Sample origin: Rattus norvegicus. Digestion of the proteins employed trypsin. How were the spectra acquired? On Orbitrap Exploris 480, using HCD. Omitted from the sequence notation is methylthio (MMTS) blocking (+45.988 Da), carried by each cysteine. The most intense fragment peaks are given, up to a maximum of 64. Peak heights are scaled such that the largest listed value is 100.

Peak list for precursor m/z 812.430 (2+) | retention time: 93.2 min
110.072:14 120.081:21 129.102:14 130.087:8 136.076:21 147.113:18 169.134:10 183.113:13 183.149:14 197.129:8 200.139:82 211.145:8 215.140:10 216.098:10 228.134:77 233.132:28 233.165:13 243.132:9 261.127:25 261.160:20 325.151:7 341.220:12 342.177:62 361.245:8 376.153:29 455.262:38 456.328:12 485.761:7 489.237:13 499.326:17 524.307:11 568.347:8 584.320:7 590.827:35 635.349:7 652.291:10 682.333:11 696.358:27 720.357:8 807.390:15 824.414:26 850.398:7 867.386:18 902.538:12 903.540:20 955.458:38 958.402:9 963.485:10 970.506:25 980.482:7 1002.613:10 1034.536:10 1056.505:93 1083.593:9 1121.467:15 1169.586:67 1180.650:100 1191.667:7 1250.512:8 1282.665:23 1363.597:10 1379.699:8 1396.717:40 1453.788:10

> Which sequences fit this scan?
NINLLTMQGDYTLK (firm)

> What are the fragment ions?
  1056.505 y9
  200.139 a2
  228.134 b2
  1169.586 y10
  342.177 b3
  1396.717 y12
  955.458 y8
  455.262 b4
  696.358 y6
  824.414 y7
  1282.665 y11
  136.076 immonium Y
  147.113 y1
  807.390 y7-NH3
  129.102 y1-H2O
  341.220 int(INL)
  524.307 y4
  215.140 int(LT)
  130.087 y1-NH3
  361.245 y3
  1379.699 y12-NH3
  568.347 b5
  197.129 int(LT-H2O)
  325.151 b3-NH3
Likely also present: M[Oxidation]LDLYSQISSVPIGYNHPALAK (3+), giving b2 261.127, b3 376.153, b4 489.237, y5 499.326, b7 867.386, y9 970.506, b8 980.482, y10 1083.593, y11 1180.650, y14 1453.788